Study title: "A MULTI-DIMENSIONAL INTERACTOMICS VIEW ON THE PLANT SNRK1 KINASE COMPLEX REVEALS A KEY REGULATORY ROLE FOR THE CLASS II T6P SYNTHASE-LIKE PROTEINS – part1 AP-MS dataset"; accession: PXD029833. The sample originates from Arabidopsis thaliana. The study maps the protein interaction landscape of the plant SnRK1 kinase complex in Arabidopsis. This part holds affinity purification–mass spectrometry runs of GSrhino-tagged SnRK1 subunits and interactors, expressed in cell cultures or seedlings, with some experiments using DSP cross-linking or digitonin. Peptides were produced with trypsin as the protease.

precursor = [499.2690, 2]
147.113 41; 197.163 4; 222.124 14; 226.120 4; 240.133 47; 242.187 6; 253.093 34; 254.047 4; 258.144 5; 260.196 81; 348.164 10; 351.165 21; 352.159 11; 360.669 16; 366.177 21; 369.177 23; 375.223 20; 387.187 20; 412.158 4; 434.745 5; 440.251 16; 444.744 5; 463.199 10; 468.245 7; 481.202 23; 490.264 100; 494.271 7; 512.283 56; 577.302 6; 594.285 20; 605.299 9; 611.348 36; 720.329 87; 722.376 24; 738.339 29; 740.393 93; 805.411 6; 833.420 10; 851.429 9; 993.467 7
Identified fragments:
147.113  y_1 +K
260.196  y_2 +L
375.223  y_3 +D
512.283  y_4 +H
611.348  y_5 +V
740.393  y_6 +E
434.745  y_7^2 +K
258.144  b_2 +EK
387.187  b_3 +E
738.339  b_6 +VHD
851.429  b_7 +L
242.187  y_2-H2O
494.271  y_4-H2O
722.376  y_6-H2O
240.133  b_2-H2O
369.177  b_3-H2O
468.245  b_4-H2O
605.299  b_5-H2O
720.329  b_6-H2O
360.669  b_6-H2O^2
833.420  b_7-H2O
490.264  parent-H2O^2
253.093  int HD
348.164  int EVH-H2O
352.159  int VHD
366.177  int EVH
481.202  int EVHD
Assignment: EKEVHDLK [0.99]
Theoretical neutral mass: 996.5240 Da | Matched intensity: 87% | Bond coverage: 7 of 7 | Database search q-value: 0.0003 | Precursor neutral mass: 996.523 Da | Order not shown by the fragments: none